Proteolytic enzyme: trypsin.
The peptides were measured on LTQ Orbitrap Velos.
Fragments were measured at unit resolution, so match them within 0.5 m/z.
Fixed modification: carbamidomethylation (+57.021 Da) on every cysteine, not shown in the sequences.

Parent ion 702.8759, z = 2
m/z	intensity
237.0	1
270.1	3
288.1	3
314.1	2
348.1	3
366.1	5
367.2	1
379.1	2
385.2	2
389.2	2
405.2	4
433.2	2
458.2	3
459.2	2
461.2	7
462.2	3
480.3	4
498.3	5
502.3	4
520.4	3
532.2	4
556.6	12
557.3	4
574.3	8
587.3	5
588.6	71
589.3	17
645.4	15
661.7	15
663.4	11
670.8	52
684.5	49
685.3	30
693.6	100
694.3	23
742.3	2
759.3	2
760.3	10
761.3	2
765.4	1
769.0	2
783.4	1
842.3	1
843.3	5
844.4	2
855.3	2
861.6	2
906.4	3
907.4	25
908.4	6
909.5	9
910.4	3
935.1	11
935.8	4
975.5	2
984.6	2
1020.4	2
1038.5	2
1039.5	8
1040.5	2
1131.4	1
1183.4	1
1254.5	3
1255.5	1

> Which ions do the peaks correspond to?
precursor-H2O(2+) at 693.6, y9(2+) at 588.6, y7 at 907.4, y5 or b5 at 645.4, y6 or b6 at 760.3, y8 at 1039.5, y7 13C at 908.4, b3 at 366.1, b4 at 498.3, b4-H2O at 480.3, y4 at 532.2, b3-H2O at 348.1, y8(2+) at 520.4, b10 at 1254.5, y8 13C at 1040.5, y3 at 385.2, b8 at 1020.4, b10 13C at 1255.5

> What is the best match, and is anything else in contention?
- LDHK[+4.0251]FDLM[+15.9949]YAK[+4.0251] - 99%

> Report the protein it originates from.
Tubulin alpha chain-like 3 (TUBAL3, A6NHL2), residues 398 to 408 (shared; other genes: 6).